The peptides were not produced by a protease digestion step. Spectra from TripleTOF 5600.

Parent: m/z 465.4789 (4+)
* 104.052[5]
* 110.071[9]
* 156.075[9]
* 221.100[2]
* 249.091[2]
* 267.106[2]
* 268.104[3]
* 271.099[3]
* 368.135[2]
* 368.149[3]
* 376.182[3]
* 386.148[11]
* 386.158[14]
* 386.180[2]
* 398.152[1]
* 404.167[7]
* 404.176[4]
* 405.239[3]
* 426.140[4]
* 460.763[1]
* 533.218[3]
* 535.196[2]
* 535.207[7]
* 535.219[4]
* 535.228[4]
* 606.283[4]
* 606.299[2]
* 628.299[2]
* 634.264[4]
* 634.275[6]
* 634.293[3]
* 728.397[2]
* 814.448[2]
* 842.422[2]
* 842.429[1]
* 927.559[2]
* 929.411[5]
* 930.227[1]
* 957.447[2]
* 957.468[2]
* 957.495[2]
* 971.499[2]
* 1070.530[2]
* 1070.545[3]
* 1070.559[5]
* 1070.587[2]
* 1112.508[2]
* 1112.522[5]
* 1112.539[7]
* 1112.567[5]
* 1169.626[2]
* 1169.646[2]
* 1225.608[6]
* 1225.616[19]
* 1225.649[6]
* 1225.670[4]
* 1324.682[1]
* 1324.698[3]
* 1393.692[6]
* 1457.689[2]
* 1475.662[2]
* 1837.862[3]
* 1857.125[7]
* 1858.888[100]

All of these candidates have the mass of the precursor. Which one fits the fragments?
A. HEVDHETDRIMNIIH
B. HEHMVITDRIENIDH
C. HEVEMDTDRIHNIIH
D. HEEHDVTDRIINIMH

B, HEHMVITDRIENIDH. Matching the b and y ions to the spectrum gives 3 for A, 11 for B, 2 for C and 4 for D.

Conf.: high, 99%
Assignments: precursor 1858.888, y10 1225.616, b3-H2O 386.158, y1 156.075, immonium H 110.071, b3 404.167, b4 535.207, y9 1112.539, b5 634.275, immonium M 104.052, a5 606.283, y2 271.099, b4++ 268.104, a3 376.182, b12-H2O 1457.689, b2 267.106, b12 1475.662, b2-H2O 249.091, y11 1324.682, EHM internal 398.152